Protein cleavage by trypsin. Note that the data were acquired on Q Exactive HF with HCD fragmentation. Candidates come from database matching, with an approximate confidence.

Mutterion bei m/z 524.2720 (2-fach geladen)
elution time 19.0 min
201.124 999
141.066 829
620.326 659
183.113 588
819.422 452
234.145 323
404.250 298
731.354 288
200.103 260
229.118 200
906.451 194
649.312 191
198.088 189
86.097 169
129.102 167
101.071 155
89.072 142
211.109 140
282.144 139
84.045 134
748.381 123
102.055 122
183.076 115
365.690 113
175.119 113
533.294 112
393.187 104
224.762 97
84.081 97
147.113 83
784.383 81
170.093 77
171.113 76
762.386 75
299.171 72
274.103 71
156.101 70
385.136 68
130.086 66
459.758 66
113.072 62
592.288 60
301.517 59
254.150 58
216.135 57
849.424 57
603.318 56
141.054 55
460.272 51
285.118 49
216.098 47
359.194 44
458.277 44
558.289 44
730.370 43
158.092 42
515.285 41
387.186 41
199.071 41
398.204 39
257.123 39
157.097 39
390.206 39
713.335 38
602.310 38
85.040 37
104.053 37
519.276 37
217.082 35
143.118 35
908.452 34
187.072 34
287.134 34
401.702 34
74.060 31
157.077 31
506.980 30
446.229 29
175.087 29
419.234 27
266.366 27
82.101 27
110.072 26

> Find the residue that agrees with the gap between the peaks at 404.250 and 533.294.
Measured gap 129.044 versus residue mass 129.043: a match to glutamate (E).

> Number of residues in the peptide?
The peptide has 10 residues.

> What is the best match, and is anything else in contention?
EVAQSEGLSK
Assignment confidence: 0.99

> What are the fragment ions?
* 147.113 = y1+
* 234.145 = y2+
* 404.250 = y4+
* 533.294 = y5+
* 620.326 = y6+
* 748.381 = y7+
* 819.422 = y8+
* 229.118 = b2+
* 129.102 = y1-H2O+
* 130.086 = y1-NH3+
* 216.135 = y2-H2O+
* 515.285 = y5-H2O+
* 602.310 = y6-H2O+
* 730.370 = y7-H2O+
* 731.354 = y7-NH3+
* 365.690 = y7-H2O++
* 401.702 = y8-NH3++
* 211.109 = b2-H2O+
* 282.144 = b3-H2O+
* 102.055 = a1+
* 201.124 = a2+
* 143.118 = internal-VA-CO
* 171.113 = internal-VA
* 187.072 = internal-EG
* 198.088 = internal-QS-H2O
* 199.071 = internal-SE-H2O
* 200.103 = internal-AQ
* 216.098 = internal-QS
* 217.082 = internal-SE
* 274.103 = internal-SEG
* 287.134 = internal-AQS
* 299.171 = internal-VAQ
* 387.186 = internal-SEGL
* 84.045 = Imm-E-H2O
* 84.081 = Imm-K-NH3
* 86.097 = Imm-L/I
* 101.071 = Imm-Q